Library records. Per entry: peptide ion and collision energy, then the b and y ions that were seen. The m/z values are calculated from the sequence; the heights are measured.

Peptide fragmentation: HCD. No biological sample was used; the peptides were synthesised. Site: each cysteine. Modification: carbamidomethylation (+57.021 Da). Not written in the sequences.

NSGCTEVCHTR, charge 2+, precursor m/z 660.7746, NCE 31
202.0822	354	b(2)
276.1666	329	y(2)
560.2371	541	y(9)++
573.2562	999	y(4)
603.7532	261	y(10)++
672.3246	400	y(5)
801.3672	423	y(6)
902.4149	886	y(7)
1119.4670	421	y(9)

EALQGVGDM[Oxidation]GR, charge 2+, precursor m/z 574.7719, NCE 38
175.1190	96	y(1)
201.0870	999	b(2)
232.1404	119	y(2)
276.1158	24	y(5)++
314.1711	122	b(3)
325.6500	40	y(6)++
354.1607	4	y(7)++
379.1758	402	y(3)
418.1900	12	y(8)++
442.2296	9	b(4)
474.7320	3	y(9)++
494.2028	100	y(4)
499.2511	23	b(5)
551.2242	774	y(5)
650.2927	182	y(6)
707.3141	852	y(7)
835.3727	177	y(8)
948.4567	37	y(9)
1019.4938	3	y(10)

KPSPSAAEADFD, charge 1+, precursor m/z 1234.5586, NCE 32
226.1550	426	b(2)
313.1870	183	b(3)
568.3090	403	b(6)
639.3461	638	b(7)
768.3887	639	b(8)
839.4258	295	b(9)
922.3788	710	y(9)
954.4527	999	b(10)
1009.4109	194	y(10)
1101.5211	264	b(11)
1106.4636	390	y(11)

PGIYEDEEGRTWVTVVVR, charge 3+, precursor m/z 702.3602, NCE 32
155.0815	632	b(2)
175.1190	326	y(1)
268.1656	272	b(3)
274.1874	25	y(2)
373.2558	28	y(3)
431.2289	38	b(4)
472.3242	16	y(4)
560.2715	23	b(5)
573.3719	84	y(5)
586.8486	183	y(10)++
624.2806	13	b(11)++
651.3699	182	y(11)++
672.4403	53	y(6)
675.2985	35	b(6)
715.8912	318	y(12)++
773.4046	341	y(13)++
837.9259	423	y(14)++
858.5196	34	y(7)
919.4576	999	y(15)++
959.5673	59	y(8)
975.9996	293	y(16)++
1004.5104	734	y(17)++

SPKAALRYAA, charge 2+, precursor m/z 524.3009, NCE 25
161.0921	33	y(2)
185.0921	132	b(2)
313.1870	155	b(3)
324.1554	26	y(3)
362.7269	44	b(7)++
384.2242	172	b(4)
432.2585	999	y(8)++
444.2585	82	b(8)++
455.2613	65	b(5)
479.7771	400	b(9)++
480.7849	292	y(9)++
568.3453	25	b(6)
593.3406	125	y(5)
664.3777	348	y(6)
724.4464	25	b(7)
735.4148	531	y(7)
863.5098	223	y(8)

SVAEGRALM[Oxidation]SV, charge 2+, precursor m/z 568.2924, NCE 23
118.0863	17	y(1)
187.1077	604	b(2)
205.1183	317	y(2)
258.1448	188	b(3)
352.1537	165	y(3)
387.1874	83	b(4)
392.7192	13	b(8)++
439.7237	14	y(8)++
444.2089	6	b(5)
465.2378	35	y(4)
466.2369	284	b(9)++
475.2422	445	y(9)++
509.7529	139	b(10)++
524.7764	28	y(10)++
600.3100	45	b(6)
671.3471	50	b(7)
692.3760	18	y(6)
749.3975	298	y(7)
784.4312	216	b(8)
878.4400	268	y(8)
931.4666	352	b(9)
949.4772	999	y(9)
1018.4986	30	b(10)

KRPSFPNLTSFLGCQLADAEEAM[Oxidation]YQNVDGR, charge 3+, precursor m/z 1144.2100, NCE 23
175.1190	113	y(1)
232.1404	883	y(2)
285.2033	123	b(2)
347.1674	470	y(3)
446.2358	170	y(4)
560.2787	458	y(5)
616.3566	139	b(5)
638.3458	114	b(11)++
688.3373	311	y(6)
694.8879	348	b(12)++
803.4139	220	b(14)++
851.4006	425	y(7)
867.4432	399	b(15)++
923.9853	903	b(16)++
959.5038	752	b(17)++
998.4360	247	y(8)
1017.0173	999	b(18)++
1052.5359	624	b(19)++
1069.4731	447	y(9)
1117.0571	641	b(20)++
1181.5785	513	b(21)++
1198.5157	234	y(10)
1217.0970	225	b(22)++
1290.6147	202	b(23)++
1327.5583	327	y(11)
1372.1464	167	b(24)++
1388.7686	155	b(12)
1398.5955	440	y(12)
1436.1757	204	b(25)++
1513.6223	237	y(13)
1542.7313	146	b(27)++
1584.6594	289	y(14)
1600.2448	310	b(28)++

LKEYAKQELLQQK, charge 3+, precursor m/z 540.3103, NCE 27
147.1128	79	y(1)
242.1863	284	b(2)
258.6606	8	y(4)++
275.1714	83	y(2)
315.2027	14	y(5)++
367.2158	19	b(6)++
371.2289	99	b(3)
379.7240	2	y(6)++
403.2299	76	y(3)
431.2451	45	b(7)++
443.7533	47	y(7)++
495.7664	73	b(8)++
507.8008	87	y(8)++
516.3140	159	y(4)
543.3193	125	y(9)++
552.3084	74	b(9)++
605.3293	46	b(5)
608.8505	42	b(10)++
624.8510	242	y(10)++
629.3981	99	y(5)
672.8797	29	b(11)++
689.3723	999	y(11)++
733.4243	45	b(6)
736.9090	20	b(12)++
753.4197	191	y(12)++
758.4407	99	y(6)
861.4828	4	b(7)
886.4993	51	y(7)
990.5255	10	b(8)
1014.5942	12	y(8)
1085.6313	13	y(9)
1103.6095	17	b(9)
1216.6936	4	b(10)
1248.6947	1	y(10)

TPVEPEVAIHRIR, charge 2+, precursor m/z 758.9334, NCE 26
175.1190	319	y(1)
199.1077	78	b(2)
288.2030	71	y(2)
298.1761	113	b(3)
427.2187	302	b(4)
545.8276	999	y(9)++
581.3630	59	y(4)
610.3489	78	y(10)++
659.8831	123	y(11)++
708.4095	184	y(12)++
765.4842	50	y(6)
864.5526	77	y(7)
1090.6479	248	y(9)

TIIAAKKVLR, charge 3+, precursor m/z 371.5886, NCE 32
175.1190	176	y(1)
215.1390	166	b(2)
258.1868	11	y(4)++
288.2030	93	y(2)
322.2343	225	y(5)++
328.2231	20	b(3)
357.7529	418	y(6)++
387.2714	356	y(3)
393.2714	999	y(7)++
449.8135	914	y(8)++
506.3555	75	y(9)++
515.3664	846	y(4)
643.4614	341	y(5)
714.4985	547	y(6)
785.5356	486	y(7)
898.6196	18	y(8)

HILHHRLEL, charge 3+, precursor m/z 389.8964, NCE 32
132.1019	296	y(1)
251.1503	829	b(2)
261.1445	22	y(2)
334.1979	443	y(5)++
364.2343	466	b(3)
397.7303	187	b(6)++
402.7274	404	y(6)++
454.2723	37	b(7)++
459.2694	148	y(7)++
501.2932	122	b(4)
515.8115	54	y(8)++
518.7936	46	b(8)++
530.3297	467	y(4)
667.3886	999	y(5)
804.4475	245	y(6)
917.5316	36	y(7)

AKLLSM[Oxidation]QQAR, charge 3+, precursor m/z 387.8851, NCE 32
175.1190	800	y(1)
200.1394	219	b(2)
246.1561	980	y(2)
313.2234	114	b(3)
325.1580	35	y(5)++
368.6740	23	y(6)++
374.2146	468	y(3)
425.2160	27	y(7)++
426.3075	88	b(4)
458.7497	999	b(8)++
502.2732	519	y(4)
513.3395	32	b(5)
649.3086	27	y(5)
660.3749	20	b(6)
736.3406	83	y(6)
849.4247	30	y(7)

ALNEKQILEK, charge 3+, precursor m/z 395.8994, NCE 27
147.1128	166	y(1)
185.1284	160	b(2)
195.1234	5	y(3)++
251.6654	5	y(4)++
276.1554	132	y(2)
278.6581	2	b(5)++
299.1714	15	b(3)
315.6947	3	y(5)++
342.6874	7	b(6)++
379.7422	57	y(6)++
389.2395	179	y(3)
399.2294	6	b(7)++
428.2140	15	b(4)
444.2635	94	y(7)++
501.2849	999	y(8)++
520.2928	2	b(9)++
556.3090	22	b(5)
557.8270	354	y(9)++
630.3821	109	y(5)
684.3675	56	b(6)
758.4771	125	y(6)
797.4516	10	b(7)
887.5197	39	y(7)
1001.5626	6	y(8)

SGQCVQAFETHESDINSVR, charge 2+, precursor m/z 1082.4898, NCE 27
175.1190	257	y(1)
273.1194	188	b(3)
433.1500	484	b(4)
475.2623	241	y(4)
532.2184	359	b(5)
588.3464	630	y(5)
660.2770	237	b(6)
703.3734	231	y(6)
717.3364	139	y(12)++
731.3068	403	b(13)++
731.3141	403	b(7)
790.4053	543	y(7)
816.8843	402	y(14)++
866.4185	236	y(15)++
878.3825	234	b(8)
919.4479	454	y(8)
946.4338	568	y(16)++
1007.4251	282	b(9)
1010.4631	166	y(17)++
1056.5068	999	y(9)
1108.4728	144	b(10)
1157.5546	939	y(10)
1245.5317	212	b(11)
1286.5972	900	y(11)
1374.5743	337	b(12)
1433.6655	910	y(12)
1504.7026	826	y(13)
1576.6333	344	b(14)
1632.7612	739	y(14)
1731.8297	145	y(15)